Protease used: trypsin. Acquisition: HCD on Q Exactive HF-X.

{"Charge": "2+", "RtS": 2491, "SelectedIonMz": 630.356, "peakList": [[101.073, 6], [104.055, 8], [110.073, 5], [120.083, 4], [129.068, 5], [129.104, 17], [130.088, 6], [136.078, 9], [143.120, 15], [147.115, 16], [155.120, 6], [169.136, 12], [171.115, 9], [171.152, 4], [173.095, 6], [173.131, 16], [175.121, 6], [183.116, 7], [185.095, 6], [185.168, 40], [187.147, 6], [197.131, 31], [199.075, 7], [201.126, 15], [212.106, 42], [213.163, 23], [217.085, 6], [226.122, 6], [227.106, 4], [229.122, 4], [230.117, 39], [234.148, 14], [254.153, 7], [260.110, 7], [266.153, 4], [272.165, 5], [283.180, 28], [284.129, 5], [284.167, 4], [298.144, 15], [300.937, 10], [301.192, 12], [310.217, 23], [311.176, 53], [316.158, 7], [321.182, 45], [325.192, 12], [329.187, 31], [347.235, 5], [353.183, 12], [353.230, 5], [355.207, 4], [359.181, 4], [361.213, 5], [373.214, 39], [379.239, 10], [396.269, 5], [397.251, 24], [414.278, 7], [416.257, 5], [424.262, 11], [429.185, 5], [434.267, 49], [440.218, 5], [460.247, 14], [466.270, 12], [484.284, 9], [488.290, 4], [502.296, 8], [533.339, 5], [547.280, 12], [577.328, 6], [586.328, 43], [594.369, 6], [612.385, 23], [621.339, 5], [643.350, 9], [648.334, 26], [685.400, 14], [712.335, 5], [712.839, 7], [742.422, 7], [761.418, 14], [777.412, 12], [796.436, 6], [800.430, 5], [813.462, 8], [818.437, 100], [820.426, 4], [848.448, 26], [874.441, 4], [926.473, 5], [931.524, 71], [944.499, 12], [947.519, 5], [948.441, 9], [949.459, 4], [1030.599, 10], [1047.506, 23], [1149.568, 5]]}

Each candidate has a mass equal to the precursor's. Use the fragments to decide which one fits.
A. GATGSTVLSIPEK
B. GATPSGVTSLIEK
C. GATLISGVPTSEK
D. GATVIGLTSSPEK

Answer: D

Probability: 99%
Ion assignments: 101.07 is a2, 129.07 is b2, 129.10 is y1-H2O, 130.09 is y1-NH3, 147.12 is y1, 212.11 is b3-H2O, 230.12 is b3, 254.15 is int ATV-H2O, 272.17 is int ATV, 301.19 is a4, 311.18 is b4-H2O, 316.16 is y6-NH3++, 329.19 is b4, 355.21 is y3-H2O, 373.21 is y3, 424.26 is b5-H2O, 460.25 is y4, 466.27 is y9++, 547.28 is y5, 594.37 is b7-H2O, 612.39 is b7, 648.33 is y6, 761.42 is y7, 800.43 is y8-H2O, 818.44 is y8, 931.52 is y9, 1030.60 is y10